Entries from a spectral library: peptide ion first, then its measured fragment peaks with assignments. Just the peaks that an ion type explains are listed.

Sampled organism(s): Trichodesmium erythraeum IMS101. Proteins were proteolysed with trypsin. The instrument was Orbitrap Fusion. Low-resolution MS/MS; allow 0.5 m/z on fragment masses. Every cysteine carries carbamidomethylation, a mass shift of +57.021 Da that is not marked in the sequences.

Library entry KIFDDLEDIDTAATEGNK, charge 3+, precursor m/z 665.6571
picco 147.04: 167 y1
picco 261.11: 149 y2
picco 318.19: 337 y3
picco 389.15: 119 b3
picco 429.21: 137 y4-H2O
picco 447.17: 282 y4
picco 504.28: 180 b4
picco 531.25: 144 y5-NH3
picco 548.21: 423 y5
picco 549.24: 168 y5 iso1
picco 601.24: 130 b5-H2O or y6-H2O
picco 619.31: 999 y6 or b5
picco 690.30: 544 y7
picco 691.29: 297 y7 iso1
picco 732.36: 239 b6
picco 733.41: 120 b6 iso1
picco 791.38: 499 y8
picco 792.36: 147 y8 iso1
picco 861.36: 225 b7
picco 888.40: 287 y9-H2O
picco 889.40: 165 y9-H2O iso1
picco 906.44: 468 y9
picco 907.37: 259 y9 iso1
picco 976.34: 773 b8
picco 977.36: 380 b8 iso1
picco 1089.46: 175 b9
picco 1204.51: 128 b10
ID confidence: 99%

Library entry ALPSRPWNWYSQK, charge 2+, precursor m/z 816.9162
picco 136.07: 522 imm Y
picco 147.08: 320 y1
picco 157.06: 312 a2
picco 158.97: 435 imm W
picco 185.17: 343 b2
picco 362.14: 359 y3
picco 808.23: 319 p-H2O++
picco 825.27: 419 y6
picco 922.42: 999 b8
picco 1108.47: 409 y8
picco 1448.67: 373 y11
ID confidence: 99%

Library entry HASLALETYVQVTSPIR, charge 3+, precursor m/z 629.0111
picco 136.14: 689 imm Y
picco 157.06: 177 y1-H2O
picco 175.12: 161 y1
picco 205.03: 137 b4++
picco 385.27: 166 y3
picco 452.19: 151 a5
picco 472.27: 325 y4
picco 480.21: 305 b5
picco 573.30: 914 y5
picco 574.27: 219 y5 iso1
picco 593.31: 454 b6
picco 672.43: 734 y6
picco 673.39: 240 y6 iso1
picco 722.39: 264 b7
picco 782.39: 116 y7-H2O
picco 783.39: 321 y7-NH3
picco 800.43: 999 y7
picco 801.40: 352 y7 iso1
picco 805.37: 604 b8-H2O
picco 806.46: 232 b8-H2O iso1
picco 823.40: 420 b8
picco 824.37: 252 b8 iso1
picco 899.48: 385 y8
picco 900.48: 143 y8 iso1
picco 986.45: 225 b9
ID confidence: 99%

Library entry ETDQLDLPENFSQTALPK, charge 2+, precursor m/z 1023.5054
picco 226.13: 160 y2-H2O
picco 244.06: 820 y2
picco 328.07: 150 b3-H2O
picco 339.23: 121 y3-H2O
picco 357.23: 360 y3
picco 428.19: 220 y4
picco 456.14: 371 b4-H2O
picco 474.19: 132 b4
picco 529.26: 226 y5
picco 569.14: 264 b5-H2O
picco 587.27: 184 b5
picco 685.19: 207 b6-NH3
picco 702.18: 160 b6
picco 744.32: 176 y7
picco 988.44: 272 y9-NH3
picco 989.29: 188 y9-NH3 iso1
picco 1231.53: 999 y11
picco 1232.53: 684 y11 iso1
picco 1459.66: 136 y13
ID confidence: 98%